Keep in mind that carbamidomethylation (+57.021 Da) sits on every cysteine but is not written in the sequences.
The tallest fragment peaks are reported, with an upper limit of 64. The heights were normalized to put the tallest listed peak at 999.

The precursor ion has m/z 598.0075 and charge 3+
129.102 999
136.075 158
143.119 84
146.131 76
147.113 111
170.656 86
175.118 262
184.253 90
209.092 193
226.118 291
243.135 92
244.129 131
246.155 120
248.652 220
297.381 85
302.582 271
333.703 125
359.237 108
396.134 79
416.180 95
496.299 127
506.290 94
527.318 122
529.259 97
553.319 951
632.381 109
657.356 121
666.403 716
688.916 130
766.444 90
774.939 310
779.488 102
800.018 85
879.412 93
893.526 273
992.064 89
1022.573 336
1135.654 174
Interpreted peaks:
175.12	y(1) +R
246.16	y(2) +A
359.24	y(3) +L
496.30	y(4) +H
248.65	y(4)^2
553.32	y(5) +G
666.40	y(6) +L
333.70	y(6)^2
779.49	y(7) +L
893.53	y(8) +N
1022.57	y(9) +E
1135.65	y(10) +I
632.38	y(11)^2 +K
688.92	y(12)^2 +L
774.94	y(14)^2 +GD
244.13	b(2) +DK
416.18	b(4) +GD
529.26	b(5) +L
657.36	b(6) +K
226.12	b(2)-H2O
243.14	internal IE
Best match: DKGDLKIENLLGHLAR - firm, 99%
PTMs: none; Precursor mass error: +0.2 ppm; Matched intensity: 64%; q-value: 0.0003; Organism: Aspergillus brasiliensis; Precursor neutral mass: 1791.001 Da; Residues the ladder does not order: D1-K2, G3-D4

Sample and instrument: The origin of the sample is Aspergillus brasiliensis CBS 101740. The sample: strain: CBS 101740; material: conidia; treatment: untreated control; dose: 0 J/cm2. Proteins were digested with trypsin. The instrument in this experiment was Q Exactive HF.